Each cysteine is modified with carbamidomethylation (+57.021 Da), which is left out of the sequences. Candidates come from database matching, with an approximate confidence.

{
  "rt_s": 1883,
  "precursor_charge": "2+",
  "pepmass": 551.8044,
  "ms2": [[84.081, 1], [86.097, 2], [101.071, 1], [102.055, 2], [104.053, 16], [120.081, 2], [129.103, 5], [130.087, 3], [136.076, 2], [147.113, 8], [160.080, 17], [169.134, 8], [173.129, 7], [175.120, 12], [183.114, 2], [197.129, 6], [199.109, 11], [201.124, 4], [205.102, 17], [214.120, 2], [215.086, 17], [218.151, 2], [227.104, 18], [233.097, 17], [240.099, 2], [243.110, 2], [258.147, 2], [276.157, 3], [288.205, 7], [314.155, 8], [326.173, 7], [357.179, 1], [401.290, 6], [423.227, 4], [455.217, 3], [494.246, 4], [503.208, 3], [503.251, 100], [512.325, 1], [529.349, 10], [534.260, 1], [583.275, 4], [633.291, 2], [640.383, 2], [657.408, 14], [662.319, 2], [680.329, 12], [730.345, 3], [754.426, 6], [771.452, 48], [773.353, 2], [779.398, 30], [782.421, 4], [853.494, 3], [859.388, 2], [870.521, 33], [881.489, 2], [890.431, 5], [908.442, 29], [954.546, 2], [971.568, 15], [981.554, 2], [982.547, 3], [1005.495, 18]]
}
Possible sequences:
  MTVNQQLIR | firm
PTMs: none | Formula: C46H83N15O14S | Theoretical neutral mass: 1101.5965 Da | Share of listed intensity explained: 43% | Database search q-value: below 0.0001 | Observed mass: 1101.594 Da | Residues the ladder does not order: none
Ions assigned: {"86.097": "immonium L/I", "101.071": "immonium Q", "104.053": "immonium M", "173.129": "TV-CO internal", "175.120": "y1", "183.114": "TV-H2O internal", "201.124": "TV internal", "205.102": "a2", "214.120": "VN internal", "215.086": "b2-H2O", "233.097": "b2", "243.110": "NQ internal", "288.205": "y2", "314.155": "b3-H2O", "401.290": "y3", "512.325": "y4-NH3", "529.349": "y4", "640.383": "y5-NH3", "657.408": "y5", "754.426": "y6-NH3", "771.452": "y6", "853.494": "y7-NH3", "870.521": "y7", "954.546": "y8-NH3", "971.568": "y8"}
Another precursor seems to contribute: VPEVEQFEK, 2+, precursor 552.78. Ions: y1 147.113, b2 197.129, y2 276.157, b3 326.173, y3 423.227, y5 680.329, y6 779.398, y7 908.442, y8 1005.495

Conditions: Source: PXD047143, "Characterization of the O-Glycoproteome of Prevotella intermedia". This sample is of Prevotella intermedia ATCC 25611 = DSM 20706 origin. Sample details: strain: ATCC 25611. Protease: trypsin. For these measurements the instrument was Orbitrap Fusion Lumos.